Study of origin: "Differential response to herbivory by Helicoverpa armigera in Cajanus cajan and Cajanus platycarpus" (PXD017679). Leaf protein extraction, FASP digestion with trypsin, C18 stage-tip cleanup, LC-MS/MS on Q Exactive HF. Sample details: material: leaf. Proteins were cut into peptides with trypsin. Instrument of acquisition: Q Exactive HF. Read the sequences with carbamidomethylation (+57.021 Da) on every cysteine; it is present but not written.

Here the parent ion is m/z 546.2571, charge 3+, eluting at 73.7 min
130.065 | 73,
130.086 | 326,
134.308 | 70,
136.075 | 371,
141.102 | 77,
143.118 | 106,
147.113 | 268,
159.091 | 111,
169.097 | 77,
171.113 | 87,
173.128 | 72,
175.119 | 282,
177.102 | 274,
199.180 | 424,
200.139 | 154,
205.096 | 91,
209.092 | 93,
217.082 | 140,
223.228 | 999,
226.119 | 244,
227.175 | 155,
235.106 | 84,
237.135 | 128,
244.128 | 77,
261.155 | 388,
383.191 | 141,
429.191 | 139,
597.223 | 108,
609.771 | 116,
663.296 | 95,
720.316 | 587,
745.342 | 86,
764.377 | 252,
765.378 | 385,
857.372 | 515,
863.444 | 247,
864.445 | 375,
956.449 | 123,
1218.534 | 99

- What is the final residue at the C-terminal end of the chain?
  K = lysine.

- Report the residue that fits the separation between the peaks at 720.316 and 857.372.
  With a residue mass of 137.059, histidine (H) matches the gap of 137.056.

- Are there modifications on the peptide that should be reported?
  No, none.

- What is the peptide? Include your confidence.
  FGLTDFVHGGESENK
Conf.: firm

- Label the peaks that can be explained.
  130.086 y1-NH3
147.113 y1
177.102 a2
205.096 b2
244.128 y2-NH3
261.155 y2
429.191 y8²⁺
609.771 y11²⁺
663.296 y6
720.316 y7
745.342 y14²⁺
857.372 y8
956.449 y9
1218.534 y11

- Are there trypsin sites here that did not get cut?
  None.

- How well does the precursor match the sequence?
  -2.1 ppm, based on a calculated m/z of 546.2582.